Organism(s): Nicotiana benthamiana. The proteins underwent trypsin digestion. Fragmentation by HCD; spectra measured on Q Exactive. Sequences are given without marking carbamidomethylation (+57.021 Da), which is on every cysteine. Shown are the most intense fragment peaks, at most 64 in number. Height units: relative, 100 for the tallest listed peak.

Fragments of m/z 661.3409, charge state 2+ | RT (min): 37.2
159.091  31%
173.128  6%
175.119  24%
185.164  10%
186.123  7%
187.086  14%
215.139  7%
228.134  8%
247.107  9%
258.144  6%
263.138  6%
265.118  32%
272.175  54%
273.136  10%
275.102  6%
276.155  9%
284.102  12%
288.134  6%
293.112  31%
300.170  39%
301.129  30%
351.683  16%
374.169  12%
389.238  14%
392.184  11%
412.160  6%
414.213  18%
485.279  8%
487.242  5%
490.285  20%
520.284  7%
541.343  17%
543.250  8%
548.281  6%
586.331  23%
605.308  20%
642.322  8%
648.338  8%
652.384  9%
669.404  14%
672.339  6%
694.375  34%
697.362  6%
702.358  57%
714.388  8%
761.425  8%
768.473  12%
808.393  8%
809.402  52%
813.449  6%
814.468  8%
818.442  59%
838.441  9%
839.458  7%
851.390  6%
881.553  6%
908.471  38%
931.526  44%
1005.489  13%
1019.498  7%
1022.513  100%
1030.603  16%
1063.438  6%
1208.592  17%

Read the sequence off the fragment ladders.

A neutral mass of 1320.667 Da follows from the precursor at m/z 661.3409 with charge 2+.

y ladder as read from the C-terminus, with water plus a proton (19.018) as the base:
y2 276.155: +257.137 = possibly E + K, or R + T
y3 389.238: +113.083 = L/I
y4 490.285: +101.047 = T
y6 694.375: +204.090 = possibly F + G
y7 809.402: +115.027 = D
y8 908.471: +99.069 = V
y9 1022.513: +114.042 = N
y10 1208.592: +186.079 = W
Intact peptide (MH+) less the final y ion: 113.08 = L/I

The b series goes from the N-terminus, and its starting value is a proton (1.007):
b2 300.170: +299.163 = possibly L/I + W
b3 414.213: +114.043 = N

The steps fix LWNVD<gap 204.090>TL<gap 257.137>, where a mass stands for residues that they leave open. L = Leu or Ile.

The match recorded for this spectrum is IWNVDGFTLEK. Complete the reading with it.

204.090 = GF (calculated 204.090)
257.137 = EK (calculated 257.138)
Calculated mass 1320.671 Da; observed 1320.667 Da.

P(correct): 99%
Annotation: 276.155 is y(2) +EK; 389.238 is y(3) +L; 490.285 is y(4) +T; 694.375 is y(6) +GF; 809.402 is y(7) +D; 908.471 is y(8) +V; 1022.513 is y(9) +N; 1208.592 is y(10) +W; 300.170 is b(2) +IW; 414.213 is b(3) +N; 258.144 is y(2)-18; 1005.489 is y(9)-17; 272.175 is a(2); 159.091 is W immonium